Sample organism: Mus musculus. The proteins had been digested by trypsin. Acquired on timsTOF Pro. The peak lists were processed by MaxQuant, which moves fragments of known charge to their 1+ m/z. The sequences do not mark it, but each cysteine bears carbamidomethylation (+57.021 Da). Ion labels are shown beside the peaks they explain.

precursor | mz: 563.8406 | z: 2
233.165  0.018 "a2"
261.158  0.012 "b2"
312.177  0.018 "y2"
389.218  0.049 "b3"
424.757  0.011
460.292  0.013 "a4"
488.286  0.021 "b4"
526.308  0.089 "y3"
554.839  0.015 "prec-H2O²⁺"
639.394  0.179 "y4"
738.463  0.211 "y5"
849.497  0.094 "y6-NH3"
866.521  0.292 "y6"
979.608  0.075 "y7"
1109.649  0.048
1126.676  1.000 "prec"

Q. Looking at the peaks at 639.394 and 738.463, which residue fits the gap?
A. Here the gap is 99.069, a match for valine (V) with its residue mass of 99.068.

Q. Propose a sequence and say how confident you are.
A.
1. FLQVLK[hydroxyisobutyryl]HR, 0.90

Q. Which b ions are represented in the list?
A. b2, b3 and b4.

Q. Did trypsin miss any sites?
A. None.

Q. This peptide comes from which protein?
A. Estradiol 17-beta-dehydrogenase 11 (Hsd17b11, Q9EQ06), residues 277 to 284.